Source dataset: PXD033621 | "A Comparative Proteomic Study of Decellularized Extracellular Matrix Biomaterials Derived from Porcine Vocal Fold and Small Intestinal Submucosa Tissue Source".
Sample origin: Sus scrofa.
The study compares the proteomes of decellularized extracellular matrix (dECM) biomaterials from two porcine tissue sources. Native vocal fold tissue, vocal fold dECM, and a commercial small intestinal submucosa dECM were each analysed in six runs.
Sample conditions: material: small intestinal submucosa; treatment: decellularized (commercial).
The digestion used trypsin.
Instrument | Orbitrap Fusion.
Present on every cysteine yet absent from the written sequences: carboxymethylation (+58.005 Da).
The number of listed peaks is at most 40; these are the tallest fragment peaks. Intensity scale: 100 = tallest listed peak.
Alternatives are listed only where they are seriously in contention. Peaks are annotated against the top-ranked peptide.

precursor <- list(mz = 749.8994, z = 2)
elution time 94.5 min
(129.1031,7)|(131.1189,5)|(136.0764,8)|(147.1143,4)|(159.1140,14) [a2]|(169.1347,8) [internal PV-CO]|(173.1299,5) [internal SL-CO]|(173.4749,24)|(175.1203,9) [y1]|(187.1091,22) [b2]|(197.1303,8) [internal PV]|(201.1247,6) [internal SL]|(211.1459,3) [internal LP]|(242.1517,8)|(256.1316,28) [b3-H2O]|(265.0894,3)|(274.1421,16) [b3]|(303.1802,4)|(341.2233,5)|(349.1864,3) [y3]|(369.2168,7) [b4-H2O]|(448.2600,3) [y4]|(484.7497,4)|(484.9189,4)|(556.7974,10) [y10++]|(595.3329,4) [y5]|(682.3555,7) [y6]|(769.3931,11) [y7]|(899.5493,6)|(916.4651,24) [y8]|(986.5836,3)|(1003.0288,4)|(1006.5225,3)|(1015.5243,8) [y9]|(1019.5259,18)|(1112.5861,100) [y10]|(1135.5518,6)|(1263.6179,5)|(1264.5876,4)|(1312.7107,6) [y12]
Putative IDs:
#1 SVSLPVFSSFVSSR	confident
Calculated mass: 1497.7827 Da | Precursor mass error: +1.0 ppm | Explained intensity: 71% | Bond coverage: 11 of 13 | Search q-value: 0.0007 | Precursor neutral mass: 1497.784 Da | Residues whose order the peaks leave open: S1-V2